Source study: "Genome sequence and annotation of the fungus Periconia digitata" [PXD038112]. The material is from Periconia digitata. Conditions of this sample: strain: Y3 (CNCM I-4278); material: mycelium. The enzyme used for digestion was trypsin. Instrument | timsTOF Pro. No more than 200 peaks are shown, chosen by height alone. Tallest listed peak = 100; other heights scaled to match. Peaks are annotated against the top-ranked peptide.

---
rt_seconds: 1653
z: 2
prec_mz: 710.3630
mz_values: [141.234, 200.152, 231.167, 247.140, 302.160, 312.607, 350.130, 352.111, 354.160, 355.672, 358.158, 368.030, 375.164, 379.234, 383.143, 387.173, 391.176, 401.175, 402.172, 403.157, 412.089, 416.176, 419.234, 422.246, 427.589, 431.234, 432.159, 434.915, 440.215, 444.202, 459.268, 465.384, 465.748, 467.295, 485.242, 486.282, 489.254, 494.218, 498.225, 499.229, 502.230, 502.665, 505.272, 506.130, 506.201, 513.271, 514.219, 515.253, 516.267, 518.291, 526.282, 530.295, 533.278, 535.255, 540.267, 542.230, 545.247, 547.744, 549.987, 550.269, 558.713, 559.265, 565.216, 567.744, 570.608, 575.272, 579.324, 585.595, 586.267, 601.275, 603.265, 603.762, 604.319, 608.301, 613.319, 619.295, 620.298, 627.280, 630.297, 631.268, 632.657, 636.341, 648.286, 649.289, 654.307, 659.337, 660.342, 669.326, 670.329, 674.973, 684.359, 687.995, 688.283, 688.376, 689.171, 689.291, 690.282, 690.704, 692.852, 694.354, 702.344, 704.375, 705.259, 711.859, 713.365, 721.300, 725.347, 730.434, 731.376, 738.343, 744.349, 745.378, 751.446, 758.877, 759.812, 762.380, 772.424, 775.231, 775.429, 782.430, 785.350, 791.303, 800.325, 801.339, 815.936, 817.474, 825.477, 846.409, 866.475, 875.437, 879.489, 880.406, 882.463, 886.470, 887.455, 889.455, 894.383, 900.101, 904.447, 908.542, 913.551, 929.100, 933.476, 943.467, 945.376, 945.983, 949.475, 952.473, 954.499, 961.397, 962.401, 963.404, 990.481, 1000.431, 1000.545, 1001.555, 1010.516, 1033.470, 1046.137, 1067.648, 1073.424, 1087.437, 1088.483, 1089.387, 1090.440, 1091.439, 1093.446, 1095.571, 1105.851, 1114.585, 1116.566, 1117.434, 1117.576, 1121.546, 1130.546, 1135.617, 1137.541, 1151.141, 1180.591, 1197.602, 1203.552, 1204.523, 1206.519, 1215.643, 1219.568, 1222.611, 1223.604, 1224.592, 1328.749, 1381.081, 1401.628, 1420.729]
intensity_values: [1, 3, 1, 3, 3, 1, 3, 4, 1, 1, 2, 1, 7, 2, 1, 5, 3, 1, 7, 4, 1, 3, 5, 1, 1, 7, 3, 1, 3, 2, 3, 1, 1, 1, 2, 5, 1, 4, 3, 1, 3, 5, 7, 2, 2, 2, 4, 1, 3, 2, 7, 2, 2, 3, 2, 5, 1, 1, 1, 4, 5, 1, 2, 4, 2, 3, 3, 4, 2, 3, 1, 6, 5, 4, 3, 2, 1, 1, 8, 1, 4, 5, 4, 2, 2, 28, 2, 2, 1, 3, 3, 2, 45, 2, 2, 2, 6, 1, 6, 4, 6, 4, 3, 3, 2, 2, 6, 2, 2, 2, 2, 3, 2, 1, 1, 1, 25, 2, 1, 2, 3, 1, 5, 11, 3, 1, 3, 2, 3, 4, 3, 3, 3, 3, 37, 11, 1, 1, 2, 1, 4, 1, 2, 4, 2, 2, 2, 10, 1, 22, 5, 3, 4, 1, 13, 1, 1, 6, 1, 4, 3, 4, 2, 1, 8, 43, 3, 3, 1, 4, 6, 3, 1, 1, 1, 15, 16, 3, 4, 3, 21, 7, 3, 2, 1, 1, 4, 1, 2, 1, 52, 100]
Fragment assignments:
431.23,y3 +QQR
530.30,y4 +V
659.34,y5 +E
772.42,y6 +I
887.46,y7 +D
1000.55,y8 +L
1114.59,y9 +N
1215.64,y10 +T
533.28,b5
648.29,b6 +D
513.27,y4-NH3
1197.60,y10-H2O
402.17,b4-H2O
403.16,b4-NH3
515.25,b5-H2O
630.30,b6-H2O
631.27,b6-NH3
744.35,b7-NH3
505.27,a5
620.30,a6
649.29,b6 13C
660.34,y5 13C
1001.56,y8 13C
Likeliest peptide: FGTNLDIEVQQR (99%)
Modifications: none | Intensity explained: 18% | Bond coverage: 8 of 11 | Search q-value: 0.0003 | Protein match: AP-1 complex subunit gamma (PDIGIT_LOCUS6159, A0A9W4XIQ8) | Position in protein: 560-571 | Taxon: Periconia digitata | Neutral mass: 1418.711 Da | Order taken from the database: F1-G2, Q10-R12